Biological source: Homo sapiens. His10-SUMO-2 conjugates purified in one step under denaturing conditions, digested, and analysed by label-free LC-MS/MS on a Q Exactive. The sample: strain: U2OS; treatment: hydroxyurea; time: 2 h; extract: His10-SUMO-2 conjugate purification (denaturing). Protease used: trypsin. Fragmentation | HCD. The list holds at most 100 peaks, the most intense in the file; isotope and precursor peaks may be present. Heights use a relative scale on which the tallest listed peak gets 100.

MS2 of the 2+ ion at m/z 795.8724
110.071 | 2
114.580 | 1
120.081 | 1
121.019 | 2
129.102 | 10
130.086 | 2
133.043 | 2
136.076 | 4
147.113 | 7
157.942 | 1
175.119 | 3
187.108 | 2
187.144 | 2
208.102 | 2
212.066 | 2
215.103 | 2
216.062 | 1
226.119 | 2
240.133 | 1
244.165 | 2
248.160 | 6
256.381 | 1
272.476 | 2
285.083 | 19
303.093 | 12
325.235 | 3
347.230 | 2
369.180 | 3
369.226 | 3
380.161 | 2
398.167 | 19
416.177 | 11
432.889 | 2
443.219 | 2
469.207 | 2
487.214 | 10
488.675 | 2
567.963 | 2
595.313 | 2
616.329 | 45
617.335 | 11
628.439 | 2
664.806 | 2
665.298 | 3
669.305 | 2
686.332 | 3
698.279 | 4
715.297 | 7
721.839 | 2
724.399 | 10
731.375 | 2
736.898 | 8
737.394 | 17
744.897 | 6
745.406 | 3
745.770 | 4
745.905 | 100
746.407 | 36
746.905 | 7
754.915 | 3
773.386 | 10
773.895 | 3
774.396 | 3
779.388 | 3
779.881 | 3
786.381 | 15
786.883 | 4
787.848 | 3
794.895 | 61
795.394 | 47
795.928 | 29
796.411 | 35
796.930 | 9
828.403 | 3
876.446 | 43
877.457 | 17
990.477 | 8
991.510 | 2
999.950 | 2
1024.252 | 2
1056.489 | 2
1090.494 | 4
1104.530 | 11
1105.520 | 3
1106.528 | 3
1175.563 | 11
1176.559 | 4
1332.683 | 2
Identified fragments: 147.113 (y(1) +K) | 248.160 (y(2) +T) | 347.230 (y(3) +V) | 616.329 (y(6) +PGD) | 779.388 (y(7) +Y) | 876.446 (y(8) +P) | 1104.530 (y(10) +NN) | 1175.563 (y(11) +A) | 216.062 (b(2) +(carb)-DG) | 303.093 (b(3) +S) | 416.177 (b(4) +L) | 487.214 (b(5) +A) | 715.297 (b(7) +NN) | 129.102 (y(1)-H2O) | 130.086 (y(1)-NH3) | 285.083 (b(3)-H2O) | 398.167 (b(4)-H2O) | 469.207 (b(5)-H2O) | 698.279 (b(7)-NH3) | 187.108 (internal DV-CO) | 215.103 (internal DV) | 136.076 (immonium Y) | 617.335 (y(6) M+1) | 877.457 (y(8) M+1) | 1176.559 (y(11) M+1)
Candidate peptides:
- (carb)-DGSLANNPYPGDVTK (99%)
Theoretical neutral mass: 1589.7322 Da
Precursor error: -1.2 ppm
Bonds covered: 10 of 14
Protein: Ubiquitin-associated protein 2 (UBAP2, Q5T6F2)
Residues: 854-868
Observed mass: 1589.730 Da